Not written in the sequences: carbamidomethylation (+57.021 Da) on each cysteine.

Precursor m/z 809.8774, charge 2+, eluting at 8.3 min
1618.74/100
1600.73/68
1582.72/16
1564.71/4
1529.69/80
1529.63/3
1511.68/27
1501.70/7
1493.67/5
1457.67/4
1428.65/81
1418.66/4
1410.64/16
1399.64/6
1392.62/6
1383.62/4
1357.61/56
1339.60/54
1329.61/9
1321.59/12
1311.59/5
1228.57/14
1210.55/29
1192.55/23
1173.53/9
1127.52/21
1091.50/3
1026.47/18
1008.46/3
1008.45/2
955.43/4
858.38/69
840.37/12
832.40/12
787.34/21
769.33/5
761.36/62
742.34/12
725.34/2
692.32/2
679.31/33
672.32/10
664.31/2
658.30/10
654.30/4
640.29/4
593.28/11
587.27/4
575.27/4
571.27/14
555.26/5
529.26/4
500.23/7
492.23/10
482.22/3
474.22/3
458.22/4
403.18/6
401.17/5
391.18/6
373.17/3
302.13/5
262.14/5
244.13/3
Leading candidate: EAAEKEEAPATTEATA, almost certain
Theoretical neutral mass: 1617.7370 Da
Error: +2.0 ppm
Matched intensity: 80%
Cleavages seen: 13 of 15
Protein: Large ribosomal subunit protein bL17 (rplQ, B2UL54)
Position in protein: 121-136
Organism: Akkermansia muciniphila
Residues whose order the peaks leave open: E1-A2, A3-E4
Peak assignments:
1618.74/100 <precursor>
1600.73/68 <?>
1582.72/16 <?>
1564.71/4 <?>
1529.69/80 <b15>
1529.63/3 <?>
1511.68/27 <b15-H2O>
1501.70/7 <a15>
1493.67/5 <?>
1457.67/4 <?>
1428.65/81 <b14>
1418.66/4 <y14>
1410.64/16 <b14-H2O>
1399.64/6 <?>
1392.62/6 <?>
1383.62/4 <?>
1357.61/56 <b13>
1339.60/54 <b13-H2O>
1329.61/9 <y13-H2O>
1321.59/12 <?>
1311.59/5 <?>
1228.57/14 <b12>
1210.55/29 <b12-H2O>
1192.55/23 <?>
1173.53/9 <?>
1127.52/21 <b11>
1091.50/3 <?>
1026.47/18 <b10>
1008.46/3 <b10-H2O>
1008.45/2 <?>
955.43/4 <b9>
858.38/69 <b8>
840.37/12 <b8-H2O>
832.40/12 <y9>
787.34/21 <b7>
769.33/5 <b7-H2O>
761.36/62 <y8>
742.34/12 <?>
725.34/2 <?>
692.32/2 <?>
679.31/33 <b13^2+>
672.32/10 <?>
664.31/2 <y7>
658.30/10 <b6>
654.30/4 <?>
640.29/4 <b6-H2O>
593.28/11 <y6>
587.27/4 <?>
575.27/4 <y6-H2O>
571.27/14 <int. PATTEA>
555.26/5 <b11-H2O^2+>
529.26/4 <b5>
500.23/7 <int. PATTE>
492.23/10 <y5>
482.22/3 <?>
474.22/3 <y5-H2O>
458.22/4 <int. AEKE>
403.18/6 <int. ATTE>
401.17/5 <b4>
391.18/6 <y4>
373.17/3 <y4-H2O>
302.13/5 <int. TEA>
262.14/5 <y3>
244.13/3 <a3>

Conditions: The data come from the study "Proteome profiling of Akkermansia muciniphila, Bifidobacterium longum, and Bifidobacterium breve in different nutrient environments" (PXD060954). Sample from Akkermansia muciniphila ATCC BAA-835. Cleaved with trypsin. Run on timsTOF Pro.